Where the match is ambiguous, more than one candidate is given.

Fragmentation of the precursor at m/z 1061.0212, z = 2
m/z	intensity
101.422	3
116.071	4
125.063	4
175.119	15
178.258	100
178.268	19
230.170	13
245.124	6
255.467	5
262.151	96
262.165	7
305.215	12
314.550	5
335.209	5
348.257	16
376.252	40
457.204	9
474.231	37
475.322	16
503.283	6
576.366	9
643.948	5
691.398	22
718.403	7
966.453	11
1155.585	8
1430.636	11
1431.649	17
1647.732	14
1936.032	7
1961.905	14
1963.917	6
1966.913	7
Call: (+304.21)-AVTDFTSEVTYEPDSR
Estimated confidence: almost certain
Close rivals: nothing close
Modified residues: a TMTpro tag on the N-terminus
Formula: C86[13C]7H142N20[15N]2O34
Mass error: +2.1 ppm
Matched intensity: 59%
Source protein: Tryptophan--tRNA ligase, mitochondrial (Wars2, Q9CYK1)
Position in protein: 254-269
Peaks accounted for:
y1 175.119
y2-NH3 245.124
y2 262.151
intact tag 305.215
a1 348.257
b1 376.252
y4-NH3 457.204
y4 474.231
b2 475.322
b3 576.366
b4 691.398
y8 966.453
b8 1155.585
y12 1430.636
y12 iso1 1431.649

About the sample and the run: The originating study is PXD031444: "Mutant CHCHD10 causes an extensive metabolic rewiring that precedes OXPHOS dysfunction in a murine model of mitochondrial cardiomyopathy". Organism of origin: Mus musculus. Sample details: material: heart. Digestion protease: trypsin. For these measurements the instrument was Orbitrap Fusion Lumos and fragmentation was done by HCD.